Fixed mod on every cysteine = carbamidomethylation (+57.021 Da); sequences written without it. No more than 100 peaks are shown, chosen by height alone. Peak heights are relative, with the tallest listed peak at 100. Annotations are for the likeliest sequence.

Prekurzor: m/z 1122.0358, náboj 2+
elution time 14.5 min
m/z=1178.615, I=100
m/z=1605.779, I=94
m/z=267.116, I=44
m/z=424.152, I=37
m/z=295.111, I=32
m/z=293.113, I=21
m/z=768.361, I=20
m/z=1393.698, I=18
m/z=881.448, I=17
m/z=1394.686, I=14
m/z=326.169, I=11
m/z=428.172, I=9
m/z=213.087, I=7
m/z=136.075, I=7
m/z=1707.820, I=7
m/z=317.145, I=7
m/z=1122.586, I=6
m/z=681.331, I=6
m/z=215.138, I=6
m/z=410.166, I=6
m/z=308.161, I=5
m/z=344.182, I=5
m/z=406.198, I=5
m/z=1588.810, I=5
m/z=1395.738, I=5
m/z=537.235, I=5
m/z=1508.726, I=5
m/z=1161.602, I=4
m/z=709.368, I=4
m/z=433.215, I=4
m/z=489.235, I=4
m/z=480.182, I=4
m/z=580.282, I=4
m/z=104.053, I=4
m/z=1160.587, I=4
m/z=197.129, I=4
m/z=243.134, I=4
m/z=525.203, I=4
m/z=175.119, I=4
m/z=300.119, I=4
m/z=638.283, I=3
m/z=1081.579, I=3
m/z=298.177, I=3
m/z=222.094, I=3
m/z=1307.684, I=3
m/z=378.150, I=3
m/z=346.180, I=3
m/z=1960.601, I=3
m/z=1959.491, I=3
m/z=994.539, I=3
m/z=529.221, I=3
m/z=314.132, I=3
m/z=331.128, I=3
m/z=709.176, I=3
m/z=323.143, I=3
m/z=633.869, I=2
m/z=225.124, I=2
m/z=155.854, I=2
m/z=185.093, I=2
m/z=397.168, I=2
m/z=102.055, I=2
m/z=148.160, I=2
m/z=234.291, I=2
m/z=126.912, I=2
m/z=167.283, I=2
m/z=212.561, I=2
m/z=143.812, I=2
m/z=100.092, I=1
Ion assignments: 175.119 y1 +R, 346.180 y3 +GN, 433.215 y4 +S, 580.282 y5 +F, 681.331 y6 +T, 768.361 y7 +S, 881.448 y8 +L, 994.539 y9 +L, 1178.615 y11 +PS, 1393.698 y13 +SQ, 1508.726 y14 +D, 1605.779 y15 +P, 295.111 b2 +MY, 424.152 b3 +E, 537.235 b4 +L, 638.283 b5 +T, 267.116 a2, 185.093 internal-PS, 197.129 internal-LT-H2O, 213.087 internal-PD, 215.138 internal-LT, 225.124 internal-EL-H2O, 243.134 internal-EL, 293.113 internal-YE, 298.177 internal-PSL, 300.119 internal-PDS, 314.132 internal-TPD, 326.169 internal-ELT-H2O, 344.182 internal-ELT, 406.198 internal-YEL, 102.055 imm E, 104.053 imm M, 136.075 imm Y
Potential peptides: {"MYELTPDSQPSLLSTFSGNR": "secure"}
Mass error: -0.2 ppm | Matched intensity: 78% | Cleavages seen: 15 of 19

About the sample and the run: The protease used was trypsin. MS/MS acquired on Orbitrap Fusion Lumos.